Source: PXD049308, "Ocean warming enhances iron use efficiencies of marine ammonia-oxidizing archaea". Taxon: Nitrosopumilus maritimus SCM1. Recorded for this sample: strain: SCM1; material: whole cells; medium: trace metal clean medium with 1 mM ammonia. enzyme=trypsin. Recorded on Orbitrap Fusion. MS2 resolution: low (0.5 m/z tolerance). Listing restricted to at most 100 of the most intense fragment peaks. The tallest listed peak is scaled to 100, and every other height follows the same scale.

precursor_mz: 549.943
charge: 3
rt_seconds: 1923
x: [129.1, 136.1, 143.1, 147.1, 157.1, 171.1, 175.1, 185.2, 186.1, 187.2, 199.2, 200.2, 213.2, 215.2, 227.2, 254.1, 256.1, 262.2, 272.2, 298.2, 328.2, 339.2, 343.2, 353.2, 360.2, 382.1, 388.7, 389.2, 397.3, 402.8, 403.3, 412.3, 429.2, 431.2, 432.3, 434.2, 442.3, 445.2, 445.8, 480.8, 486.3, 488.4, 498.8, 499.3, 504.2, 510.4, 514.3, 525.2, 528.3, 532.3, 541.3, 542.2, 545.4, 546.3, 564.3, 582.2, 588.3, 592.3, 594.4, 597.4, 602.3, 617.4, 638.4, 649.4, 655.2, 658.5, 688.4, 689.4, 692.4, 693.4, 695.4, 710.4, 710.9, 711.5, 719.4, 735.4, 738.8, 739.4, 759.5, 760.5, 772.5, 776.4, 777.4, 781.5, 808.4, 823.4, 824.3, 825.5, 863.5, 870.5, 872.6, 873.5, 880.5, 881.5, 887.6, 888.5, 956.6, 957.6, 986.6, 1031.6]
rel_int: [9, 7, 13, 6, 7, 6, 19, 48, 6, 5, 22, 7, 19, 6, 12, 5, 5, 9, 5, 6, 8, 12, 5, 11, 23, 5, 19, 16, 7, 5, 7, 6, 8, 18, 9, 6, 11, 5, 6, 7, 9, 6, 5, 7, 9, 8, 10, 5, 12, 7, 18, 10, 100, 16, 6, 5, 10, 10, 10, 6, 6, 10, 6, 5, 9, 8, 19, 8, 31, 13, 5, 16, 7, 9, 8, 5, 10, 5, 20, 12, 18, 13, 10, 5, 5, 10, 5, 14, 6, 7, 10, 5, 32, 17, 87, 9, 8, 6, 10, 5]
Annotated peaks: 175.1 -> y1, 360.2 -> y3, 431.2 -> y4, 545.4 -> y5, 692.4 -> y6, 823.4 -> y7, 412.3 -> y7++, 880.5 -> y8, 227.2 -> b2, 825.5 -> b8, 956.6 -> b9, 157.1 -> y1-H2O, 272.2 -> y2-NH3, 343.2 -> y3-NH3, 528.3 -> y5-NH3, 638.4 -> b6-NH3, 808.4 -> b8-NH3, 199.2 -> a2, 546.3 -> y5 M+1, 693.4 -> y6 M+1, 824.3 -> y7 M+1, 881.5 -> y8 M+1, 957.6 -> b9 M+1
Top hit: IIGPNC(+57.02)IGMFNAANR
Estimated confidence: 0.99
Modifications: carbamidomethylation on C6
Elemental formula: C70H114N22O20S2
Monoisotopic mass: 1646.8021 Da
Share of listed intensity explained: 33%
Bond coverage: 8 of 14
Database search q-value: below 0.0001
From protein: 3-hydroxypropionate--CoA ligase [ADP-forming] (Nmar_1309, A9A2G6)
Observed mass: 1646.807 Da